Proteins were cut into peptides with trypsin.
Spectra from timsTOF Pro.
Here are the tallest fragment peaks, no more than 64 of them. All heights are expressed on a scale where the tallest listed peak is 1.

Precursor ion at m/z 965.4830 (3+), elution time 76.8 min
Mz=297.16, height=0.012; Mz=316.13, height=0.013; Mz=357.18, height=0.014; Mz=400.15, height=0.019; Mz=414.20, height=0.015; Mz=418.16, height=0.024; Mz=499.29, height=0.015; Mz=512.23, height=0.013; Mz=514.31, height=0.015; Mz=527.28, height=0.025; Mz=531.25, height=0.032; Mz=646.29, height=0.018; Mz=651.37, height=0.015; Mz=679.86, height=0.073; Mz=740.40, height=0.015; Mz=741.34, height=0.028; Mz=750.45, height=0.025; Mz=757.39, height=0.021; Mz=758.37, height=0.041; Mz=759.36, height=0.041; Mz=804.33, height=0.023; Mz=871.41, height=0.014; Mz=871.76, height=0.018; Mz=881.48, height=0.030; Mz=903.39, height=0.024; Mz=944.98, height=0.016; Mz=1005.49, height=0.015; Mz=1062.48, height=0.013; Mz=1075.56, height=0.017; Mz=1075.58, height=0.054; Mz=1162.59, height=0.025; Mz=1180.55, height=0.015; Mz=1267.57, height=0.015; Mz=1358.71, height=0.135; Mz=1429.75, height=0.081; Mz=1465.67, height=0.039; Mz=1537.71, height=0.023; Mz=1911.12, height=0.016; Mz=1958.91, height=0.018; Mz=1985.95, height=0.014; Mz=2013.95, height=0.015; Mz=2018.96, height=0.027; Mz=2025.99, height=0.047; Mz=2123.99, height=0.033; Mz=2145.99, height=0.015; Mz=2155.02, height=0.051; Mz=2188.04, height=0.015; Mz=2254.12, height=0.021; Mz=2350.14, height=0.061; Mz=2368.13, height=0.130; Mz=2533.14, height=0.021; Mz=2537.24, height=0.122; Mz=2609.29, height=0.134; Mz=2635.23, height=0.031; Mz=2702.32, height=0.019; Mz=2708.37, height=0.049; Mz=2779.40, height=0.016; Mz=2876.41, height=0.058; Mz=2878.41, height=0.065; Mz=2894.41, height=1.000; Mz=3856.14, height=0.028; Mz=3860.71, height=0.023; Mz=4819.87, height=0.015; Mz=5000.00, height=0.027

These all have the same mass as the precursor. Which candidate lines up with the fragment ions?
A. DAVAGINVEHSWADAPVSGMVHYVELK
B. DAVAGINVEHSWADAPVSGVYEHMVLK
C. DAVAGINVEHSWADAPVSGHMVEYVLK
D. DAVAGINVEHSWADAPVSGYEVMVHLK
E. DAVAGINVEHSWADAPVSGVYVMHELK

Answer: C
The counts of b and y ions that match are 20 for A, 19 for B, 23 for C, 19 for D and 19 for E.

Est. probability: 0.99
Peak labels: 357.18 (b4); 414.20 (b5); 499.29 (a6); 527.28 (b6); 651.37 (y5); 679.86 (y12++); 740.40 (b8); 750.45 (y6); 881.48 (y7); 944.98 (y17++); 1075.56 (y9); 1162.59 (y10); 1358.71 (y12); 1429.75 (y13); 1465.67 (b14); 1985.95 (a20); 2013.95 (b20); 2025.99 (y18); 2155.02 (y19); 2254.12 (y20); 2350.14 (y21-H2O); 2368.13 (y21); 2609.29 (y24); 2635.23 (b25); 2708.37 (y25); 2779.40 (y26); 2894.41 (p)